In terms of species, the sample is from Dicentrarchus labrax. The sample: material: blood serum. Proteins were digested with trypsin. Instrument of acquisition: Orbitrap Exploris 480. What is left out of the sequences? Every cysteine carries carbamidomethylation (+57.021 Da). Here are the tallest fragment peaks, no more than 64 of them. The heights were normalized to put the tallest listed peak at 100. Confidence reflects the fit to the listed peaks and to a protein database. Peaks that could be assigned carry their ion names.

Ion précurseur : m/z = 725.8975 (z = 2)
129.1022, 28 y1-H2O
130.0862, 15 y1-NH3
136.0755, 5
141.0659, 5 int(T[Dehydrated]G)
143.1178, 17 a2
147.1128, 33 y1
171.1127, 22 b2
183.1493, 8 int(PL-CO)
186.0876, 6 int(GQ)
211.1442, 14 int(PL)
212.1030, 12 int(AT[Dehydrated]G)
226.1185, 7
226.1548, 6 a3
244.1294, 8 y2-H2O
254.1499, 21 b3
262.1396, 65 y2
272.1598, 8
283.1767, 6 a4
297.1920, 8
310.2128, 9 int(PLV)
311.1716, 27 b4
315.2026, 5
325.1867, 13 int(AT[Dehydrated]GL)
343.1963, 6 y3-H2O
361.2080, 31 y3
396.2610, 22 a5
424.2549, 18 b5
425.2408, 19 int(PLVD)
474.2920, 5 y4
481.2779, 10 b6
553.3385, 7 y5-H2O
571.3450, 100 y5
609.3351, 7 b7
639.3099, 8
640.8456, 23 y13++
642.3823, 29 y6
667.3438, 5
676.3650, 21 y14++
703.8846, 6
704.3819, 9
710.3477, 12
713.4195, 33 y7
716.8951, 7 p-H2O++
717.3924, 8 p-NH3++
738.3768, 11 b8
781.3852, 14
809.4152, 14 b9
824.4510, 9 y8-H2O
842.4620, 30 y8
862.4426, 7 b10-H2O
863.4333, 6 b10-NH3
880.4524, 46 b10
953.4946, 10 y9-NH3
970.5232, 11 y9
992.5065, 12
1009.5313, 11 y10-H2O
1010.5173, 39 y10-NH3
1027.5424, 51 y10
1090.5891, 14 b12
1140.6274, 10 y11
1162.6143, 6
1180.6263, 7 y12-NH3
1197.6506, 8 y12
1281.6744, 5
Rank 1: VAT[Dehydrated]GLGQEAAPLVDK, probability 0.85
PTMs: dehydration on T3
Molecular formula: C64H107N17O21
Precursor error: -1.6 ppm
Intensity explained: 90%
Bond coverage: 14 of 14
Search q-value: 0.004
Protein match: Apolipoprotein A-II (apoa2, A0A8C4DAE6)
Organism: Dicentrarchus labrax
Measured neutral mass: 1449.780 Da